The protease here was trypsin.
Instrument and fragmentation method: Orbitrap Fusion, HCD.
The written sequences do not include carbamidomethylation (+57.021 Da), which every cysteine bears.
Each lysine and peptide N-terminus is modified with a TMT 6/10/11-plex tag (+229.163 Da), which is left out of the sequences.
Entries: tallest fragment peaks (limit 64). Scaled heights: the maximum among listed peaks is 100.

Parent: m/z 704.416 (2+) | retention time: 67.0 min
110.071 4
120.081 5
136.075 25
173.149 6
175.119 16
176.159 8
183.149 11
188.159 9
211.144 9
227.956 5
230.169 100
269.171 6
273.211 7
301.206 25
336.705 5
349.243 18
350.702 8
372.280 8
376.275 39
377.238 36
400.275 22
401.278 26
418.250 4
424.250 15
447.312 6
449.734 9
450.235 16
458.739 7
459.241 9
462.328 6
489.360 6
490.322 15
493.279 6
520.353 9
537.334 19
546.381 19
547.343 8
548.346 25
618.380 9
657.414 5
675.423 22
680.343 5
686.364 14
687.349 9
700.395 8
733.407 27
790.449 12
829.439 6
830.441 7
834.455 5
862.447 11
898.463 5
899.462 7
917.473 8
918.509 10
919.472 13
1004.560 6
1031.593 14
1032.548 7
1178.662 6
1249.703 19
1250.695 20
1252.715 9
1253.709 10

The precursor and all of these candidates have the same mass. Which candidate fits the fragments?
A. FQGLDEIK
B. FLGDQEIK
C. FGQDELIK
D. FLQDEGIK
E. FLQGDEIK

Choice D (FLQDEGIK).

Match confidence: 99%
Annotated peaks: 376.275 = y1; 489.360 = y2; 546.381 = y3; 675.423 = y4; 790.449 = y5; 918.509 = y6; 1031.593 = y7; 377.238 = b1; 490.322 = b2; 618.380 = b3; 733.407 = b4; 862.447 = b5; 919.472 = b6; 1032.548 = b7; 657.414 = y4-H2O; 349.243 = a1; 462.328 = a2; 834.455 = a5; 1004.560 = a7; 120.081 = imm. F; 230.169 = tag ion